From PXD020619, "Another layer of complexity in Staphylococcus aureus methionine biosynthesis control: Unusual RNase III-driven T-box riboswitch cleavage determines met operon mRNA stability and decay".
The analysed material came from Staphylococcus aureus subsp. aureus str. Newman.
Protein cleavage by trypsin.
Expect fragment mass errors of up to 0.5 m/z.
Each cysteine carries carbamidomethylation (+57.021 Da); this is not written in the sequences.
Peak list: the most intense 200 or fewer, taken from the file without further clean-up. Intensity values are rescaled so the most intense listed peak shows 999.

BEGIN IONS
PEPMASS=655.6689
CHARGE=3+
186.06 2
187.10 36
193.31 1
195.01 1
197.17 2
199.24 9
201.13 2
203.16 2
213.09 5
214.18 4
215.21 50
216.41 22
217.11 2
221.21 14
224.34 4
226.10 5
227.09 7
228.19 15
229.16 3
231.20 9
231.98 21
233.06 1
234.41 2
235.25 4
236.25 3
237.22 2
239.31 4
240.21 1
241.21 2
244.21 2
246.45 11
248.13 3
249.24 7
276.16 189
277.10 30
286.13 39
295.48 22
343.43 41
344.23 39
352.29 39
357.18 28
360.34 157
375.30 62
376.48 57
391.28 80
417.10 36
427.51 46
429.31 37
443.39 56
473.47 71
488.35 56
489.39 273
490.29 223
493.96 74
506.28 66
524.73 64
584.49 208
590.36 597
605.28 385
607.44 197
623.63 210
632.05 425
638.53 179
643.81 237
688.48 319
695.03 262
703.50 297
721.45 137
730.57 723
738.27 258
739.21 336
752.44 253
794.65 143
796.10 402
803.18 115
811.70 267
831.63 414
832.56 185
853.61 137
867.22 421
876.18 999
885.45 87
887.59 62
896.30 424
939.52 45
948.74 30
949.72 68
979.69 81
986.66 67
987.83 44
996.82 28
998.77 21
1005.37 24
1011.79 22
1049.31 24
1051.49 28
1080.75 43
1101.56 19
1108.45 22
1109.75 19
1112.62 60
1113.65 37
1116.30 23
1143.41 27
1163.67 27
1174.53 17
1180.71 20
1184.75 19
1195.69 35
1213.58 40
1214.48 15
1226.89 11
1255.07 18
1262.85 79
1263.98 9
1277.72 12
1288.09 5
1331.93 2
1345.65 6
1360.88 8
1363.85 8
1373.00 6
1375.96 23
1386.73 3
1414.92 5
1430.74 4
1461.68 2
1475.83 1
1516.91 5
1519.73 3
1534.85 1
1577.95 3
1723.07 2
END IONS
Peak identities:
360.34	y3
489.39	y4
590.36	y5
703.50	y6
352.29	y6++
979.69	y8
1080.75	y9
811.70	y14++
876.18	y15++
584.49	y15+++
215.21	b2
473.47	b4
885.45	b8
443.39	b8++
986.66	b9
493.96	b9++
1262.85	b11
632.05	b11++
1375.96	b12
688.48	b12++
739.21	b13++
831.63	b15++
896.30	b16++
867.22	y15-H2O++
794.65	b14-H2O++
987.83	b9 isotope
1263.98	b11 isotope
Sequence: TLEEGQKVTFEITEGQR (confidence 0.99)
Elemental formula: C84H137N23O31 | Monoisotopic mass: 1963.9851 Da | Source protein: Cold shock protein CspA (cspB, A0A0H3KB01) | Protein positions: 40-56 | Taxon: Staphylococcus aureus | Measured neutral mass: 1963.985 Da